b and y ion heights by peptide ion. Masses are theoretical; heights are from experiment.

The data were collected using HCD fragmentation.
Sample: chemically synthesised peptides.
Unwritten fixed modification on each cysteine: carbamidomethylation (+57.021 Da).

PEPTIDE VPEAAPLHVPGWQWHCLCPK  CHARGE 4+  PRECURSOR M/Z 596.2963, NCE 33
peak_mz:147.113; I:70; label:y1
peak_mz:197.128; I:60; label:b2
peak_mz:244.166; I:280; label:y2
peak_mz:326.171; I:20; label:b3
peak_mz:404.196; I:100; label:y3
peak_mz:407.689; I:60; label:y6^2
peak_mz:408.224; I:290; label:b8^2
peak_mz:468.245; I:50; label:b5
peak_mz:500.728; I:30; label:y7^2
peak_mz:517.280; I:40; label:y4
peak_mz:565.298; I:10; label:b6
peak_mz:568.934; I:40; label:y13^3
peak_mz:638.980; I:70; label:y15^3
peak_mz:657.797; I:70; label:y9^2
peak_mz:662.659; I:30; label:y16^3
peak_mz:677.311; I:180; label:y5
peak_mz:686.308; I:100; label:y10^2
peak_mz:729.352; I:40; label:y18^3
peak_mz:734.834; I:999; label:y11^2
peak_mz:761.703; I:30; label:y19^3
peak_mz:784.368; I:130; label:y12^2
peak_mz:814.370; I:220; label:y6
peak_mz:815.441; I:70; label:b8
peak_mz:852.898; I:30; label:y13^2
peak_mz:957.966; I:40; label:y15^2
peak_mz:1000.449; I:150; label:y7
peak_mz:1029.003; I:10; label:y17^2
peak_mz:1128.508; I:50; label:y8
peak_mz:1468.661; I:90; label:y11

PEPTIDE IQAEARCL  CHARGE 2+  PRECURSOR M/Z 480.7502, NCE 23
peak_mz:132.102; I:20; label:y1
peak_mz:242.150; I:420; label:b2
peak_mz:292.133; I:20; label:y2
peak_mz:313.187; I:70; label:b3
peak_mz:415.203; I:120; label:b7^2
peak_mz:424.208; I:90; label:y7^2
peak_mz:442.230; I:20; label:b4
peak_mz:448.234; I:30; label:y3
peak_mz:519.271; I:90; label:y4
peak_mz:648.313; I:150; label:y5
peak_mz:669.368; I:20; label:b6
peak_mz:719.350; I:999; label:y6
peak_mz:847.409; I:60; label:y7

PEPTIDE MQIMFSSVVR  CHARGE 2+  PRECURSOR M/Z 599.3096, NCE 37
peak_mz:175.119; I:230; label:y1
peak_mz:260.106; I:999; label:b2
peak_mz:274.187; I:40; label:y2
peak_mz:373.190; I:180; label:b3
peak_mz:373.256; I:20; label:y3
peak_mz:413.218; I:20; label:y7^2
peak_mz:460.288; I:80; label:y4
peak_mz:547.320; I:290; label:y5
peak_mz:694.388; I:589; label:y6
peak_mz:825.429; I:959; label:y7
peak_mz:938.513; I:989; label:y8
peak_mz:1066.571; I:70; label:y9

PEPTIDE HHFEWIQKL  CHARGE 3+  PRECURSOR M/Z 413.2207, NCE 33
peak_mz:132.102; I:130; label:y1
peak_mz:138.066; I:30; label:b2^2
peak_mz:211.600; I:30; label:b3^2
peak_mz:251.173; I:20; label:y4^2
peak_mz:260.197; I:370; label:y2
peak_mz:275.125; I:999; label:b2
peak_mz:276.122; I:190; label:b4^2
peak_mz:369.161; I:80; label:b5^2
peak_mz:388.255; I:130; label:y3
peak_mz:422.194; I:200; label:b3
peak_mz:501.340; I:90; label:y4
peak_mz:551.236; I:380; label:b4
peak_mz:687.419; I:40; label:y5
peak_mz:737.315; I:190; label:b5

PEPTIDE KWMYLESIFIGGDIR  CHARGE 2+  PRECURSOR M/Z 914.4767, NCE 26
peak_mz:175.119; I:130; label:y1
peak_mz:288.203; I:999; label:y2
peak_mz:315.182; I:120; label:b2
peak_mz:446.222; I:250; label:b3
peak_mz:460.251; I:100; label:y4
peak_mz:517.273; I:509; label:y5
peak_mz:609.285; I:90; label:b4
peak_mz:630.357; I:150; label:y6
peak_mz:722.369; I:410; label:b5
peak_mz:777.425; I:759; label:y7
peak_mz:850.429; I:130; label:y14^2
peak_mz:851.412; I:340; label:b6
peak_mz:890.509; I:130; label:y8
peak_mz:977.541; I:719; label:y9
peak_mz:1051.528; I:140; label:b8
peak_mz:1106.584; I:609; label:y10
peak_mz:1198.597; I:70; label:b9
peak_mz:1219.668; I:500; label:y11
peak_mz:1311.681; I:140; label:b10
peak_mz:1382.731; I:310; label:y12
peak_mz:1513.772; I:440; label:y13
peak_mz:1540.750; I:90; label:b13

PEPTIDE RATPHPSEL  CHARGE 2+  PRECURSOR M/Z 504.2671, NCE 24
peak_mz:374.198; I:250; label:b7^2
peak_mz:438.720; I:500; label:b8^2
peak_mz:445.229; I:749; label:y4
peak_mz:563.305; I:999; label:b5

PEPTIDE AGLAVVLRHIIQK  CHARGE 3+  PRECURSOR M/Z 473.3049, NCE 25
peak_mz:129.066; I:60; label:b2
peak_mz:147.113; I:20; label:y1
peak_mz:242.150; I:140; label:b3
peak_mz:275.171; I:30; label:y2
peak_mz:313.187; I:70; label:b4
peak_mz:388.255; I:30; label:y3
peak_mz:397.753; I:10; label:y6^2
peak_mz:412.255; I:20; label:b5
peak_mz:459.288; I:10; label:b9^2
peak_mz:503.830; I:170; label:y8^2
peak_mz:515.830; I:30; label:b10^2
peak_mz:553.364; I:460; label:y9^2
peak_mz:588.882; I:999; label:y10^2
peak_mz:636.401; I:30; label:b12^2
peak_mz:638.398; I:20; label:y5
peak_mz:645.424; I:310; label:y11^2
peak_mz:673.935; I:539; label:y12^2

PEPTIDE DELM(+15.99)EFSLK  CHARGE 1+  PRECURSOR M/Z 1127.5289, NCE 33
peak_mz:147.113; I:300; label:y1
peak_mz:245.077; I:759; label:b2
peak_mz:260.197; I:220; label:y2
peak_mz:347.229; I:809; label:y3
peak_mz:358.161; I:959; label:b3
peak_mz:494.297; I:999; label:y4
peak_mz:505.196; I:609; label:b4
peak_mz:623.340; I:460; label:y5
peak_mz:634.239; I:460; label:b5
peak_mz:770.375; I:150; label:y6
peak_mz:781.307; I:170; label:b6
peak_mz:868.339; I:120; label:b7
peak_mz:883.459; I:80; label:y7
peak_mz:1012.502; I:50; label:y8

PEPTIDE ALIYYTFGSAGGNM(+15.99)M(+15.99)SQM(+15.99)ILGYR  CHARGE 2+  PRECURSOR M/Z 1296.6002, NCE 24
peak_mz:175.119; I:394; label:y1
peak_mz:185.128; I:30; label:b2
peak_mz:298.213; I:333; label:b3
peak_mz:338.182; I:151; label:y2
peak_mz:395.204; I:999; label:y3
peak_mz:461.276; I:197; label:b4
peak_mz:508.288; I:545; label:y4
peak_mz:621.372; I:136; label:y5
peak_mz:624.339; I:151; label:b5
peak_mz:725.387; I:136; label:b6
peak_mz:768.407; I:121; label:y6
peak_mz:872.455; I:45; label:b7
peak_mz:896.466; I:45; label:y7
peak_mz:929.477; I:136; label:b8
peak_mz:934.410; I:45; label:y17^2
peak_mz:983.498; I:136; label:y8
peak_mz:984.934; I:61; label:y18^2
peak_mz:1016.509; I:106; label:b9
peak_mz:1130.533; I:106; label:y9
peak_mz:1144.567; I:30; label:b11
peak_mz:1277.569; I:61; label:y10
peak_mz:1391.612; I:61; label:y11
peak_mz:1448.633; I:182; label:y12
peak_mz:1505.655; I:333; label:y13
peak_mz:1576.692; I:166; label:y14
peak_mz:1663.724; I:45; label:y15
peak_mz:1867.814; I:45; label:y17

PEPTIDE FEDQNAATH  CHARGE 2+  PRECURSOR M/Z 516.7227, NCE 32
peak_mz:156.077; I:589; label:y1
peak_mz:257.124; I:569; label:y2
peak_mz:277.118; I:559; label:b2
peak_mz:328.162; I:330; label:y3
peak_mz:392.145; I:130; label:b3
peak_mz:399.199; I:250; label:y4
peak_mz:513.242; I:310; label:y5
peak_mz:641.300; I:150; label:y6
peak_mz:756.327; I:999; label:y7
peak_mz:885.370; I:340; label:y8

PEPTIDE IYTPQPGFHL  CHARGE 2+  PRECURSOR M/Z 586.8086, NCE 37
peak_mz:132.102; I:30; label:y1
peak_mz:269.161; I:360; label:y2
peak_mz:277.155; I:290; label:b2
peak_mz:378.202; I:30; label:b3
peak_mz:398.211; I:60; label:y7^2
peak_mz:416.229; I:60; label:y3
peak_mz:473.251; I:70; label:y4
peak_mz:521.261; I:20; label:b9^2
peak_mz:570.303; I:999; label:y5
peak_mz:698.362; I:20; label:y6
peak_mz:795.415; I:140; label:y7
peak_mz:896.462; I:70; label:y8
peak_mz:1059.526; I:10; label:y9

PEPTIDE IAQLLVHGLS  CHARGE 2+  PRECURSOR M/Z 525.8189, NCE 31
peak_mz:106.050; I:290; label:y1
peak_mz:110.071; I:150; label:imm. H
peak_mz:185.128; I:939; label:b2
peak_mz:313.187; I:949; label:b3
peak_mz:413.214; I:999; label:y4
peak_mz:416.756; I:220; label:b8^2
peak_mz:426.271; I:210; label:b4
peak_mz:433.758; I:220; label:y8^2
peak_mz:473.298; I:90; label:b9^2
peak_mz:512.283; I:470; label:y5
peak_mz:539.355; I:70; label:b5
peak_mz:625.367; I:569; label:y6
peak_mz:738.451; I:889; label:y7
peak_mz:775.482; I:40; label:b7
peak_mz:832.504; I:290; label:b8
peak_mz:866.509; I:559; label:y8
peak_mz:937.547; I:839; label:y9
peak_mz:945.588; I:50; label:b9